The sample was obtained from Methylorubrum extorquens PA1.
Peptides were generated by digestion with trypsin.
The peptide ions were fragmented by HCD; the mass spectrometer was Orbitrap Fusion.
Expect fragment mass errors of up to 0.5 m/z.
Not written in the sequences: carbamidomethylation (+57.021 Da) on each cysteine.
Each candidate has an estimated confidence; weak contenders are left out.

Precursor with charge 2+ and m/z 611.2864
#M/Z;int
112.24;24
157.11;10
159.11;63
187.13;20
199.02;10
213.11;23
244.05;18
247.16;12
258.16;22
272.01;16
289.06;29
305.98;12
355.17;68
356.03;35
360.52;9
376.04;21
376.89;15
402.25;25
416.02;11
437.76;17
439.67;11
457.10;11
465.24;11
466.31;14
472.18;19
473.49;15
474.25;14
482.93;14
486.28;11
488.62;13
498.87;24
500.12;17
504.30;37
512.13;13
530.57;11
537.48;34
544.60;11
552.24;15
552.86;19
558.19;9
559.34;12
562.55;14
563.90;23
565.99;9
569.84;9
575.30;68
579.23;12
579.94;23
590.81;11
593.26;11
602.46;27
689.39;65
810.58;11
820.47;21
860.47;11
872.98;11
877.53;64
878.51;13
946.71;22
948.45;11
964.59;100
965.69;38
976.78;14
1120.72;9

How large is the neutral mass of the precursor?
1220.558 Da, which is the difference m/z − 1.00728 multiplied by 2.

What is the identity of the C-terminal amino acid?
Arginine, symbol R.

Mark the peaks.
y1-H2O (157.11), b2 (159.11), b3 (258.16), b5 (402.25), y9++ (482.93), y4-H2O (486.28), y4 (504.30), y5 (575.30), precursor-H2O++ (602.46), y6 (689.39), y7 (820.47), y8 (877.53), y8 isotope (878.51), y9 (964.59), y9 isotope (965.69)

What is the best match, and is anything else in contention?
- TGVSGMNAQSNR | 99%

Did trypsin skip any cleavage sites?
There are none.

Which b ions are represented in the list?
b2, b3 and b5.